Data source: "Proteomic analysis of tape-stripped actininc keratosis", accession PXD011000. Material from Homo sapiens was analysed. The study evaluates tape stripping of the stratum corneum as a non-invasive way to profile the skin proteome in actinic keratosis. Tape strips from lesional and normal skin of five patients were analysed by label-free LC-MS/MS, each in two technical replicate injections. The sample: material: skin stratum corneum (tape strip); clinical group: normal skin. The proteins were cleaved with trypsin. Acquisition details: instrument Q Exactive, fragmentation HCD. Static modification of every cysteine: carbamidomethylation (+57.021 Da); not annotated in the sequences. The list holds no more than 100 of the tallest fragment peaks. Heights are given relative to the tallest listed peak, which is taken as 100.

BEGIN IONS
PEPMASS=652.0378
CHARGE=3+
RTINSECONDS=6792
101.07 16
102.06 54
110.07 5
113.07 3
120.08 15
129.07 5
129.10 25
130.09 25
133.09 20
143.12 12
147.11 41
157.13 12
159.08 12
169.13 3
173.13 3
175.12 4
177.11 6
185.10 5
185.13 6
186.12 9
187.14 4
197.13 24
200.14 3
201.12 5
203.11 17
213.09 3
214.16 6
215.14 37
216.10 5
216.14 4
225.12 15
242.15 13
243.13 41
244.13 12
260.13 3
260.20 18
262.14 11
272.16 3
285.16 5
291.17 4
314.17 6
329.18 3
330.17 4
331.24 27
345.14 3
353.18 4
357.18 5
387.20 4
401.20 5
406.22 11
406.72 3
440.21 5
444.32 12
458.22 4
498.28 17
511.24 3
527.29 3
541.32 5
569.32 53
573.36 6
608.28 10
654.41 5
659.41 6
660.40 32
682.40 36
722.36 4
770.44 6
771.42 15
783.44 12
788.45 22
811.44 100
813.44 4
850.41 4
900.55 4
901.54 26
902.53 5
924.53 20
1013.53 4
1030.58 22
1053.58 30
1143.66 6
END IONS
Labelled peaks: 147.11 [y1]; 260.20 [y2]; 331.24 [y3]; 444.32 [y4]; 573.36 [y5]; 660.40 [y6]; 788.45 [y7]; 901.54 [y8]; 1030.58 [y9]; 1143.66 [y10]; 498.28 [b4]; 569.32 [b5]; 285.16 [b5++]; 682.40 [b6]; 811.44 [b7]; 406.22 [b7++]; 924.53 [b8]; 1053.58 [b9]; 527.29 [b9++]; 129.10 [y1-H2O]; 130.09 [y1-NH3]; 770.44 [y7-H2O]; 771.42 [y7-NH3]; 541.32 [a5]; 783.44 [a7]; 157.13 [AL-CO internal]; 185.13 [AL internal]; 214.16 [LQ-CO internal]; 215.14 [LE-CO internal]; 216.10 [QS internal]; 225.12 [LE-H2O internal]; 242.15 [LQ internal]; 243.13 [LE internal]; 314.17 [ALE internal]; 329.18 [LQS internal]; 330.17 [SQ[Deamidated]L internal]; 345.14 [QSQ[Deamidated] internal]; 401.20 [SQ[Deamidated]LA internal]; 458.22 [ELQS internal]; 101.07 [imm Q]; 102.06 [imm E]
Peptide: RNVQALEIELQSQ[Deamidated]LALK - almost certain, 98%
Precursor mass error: +1.1 ppm
Share of listed intensity explained: 75%
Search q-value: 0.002
From protein: Keratin, type I cytoskeletal 10 (KRT10, P13645)
Residues: 370-386
Taxon: Homo sapiens
Observed mass: 1953.092 Da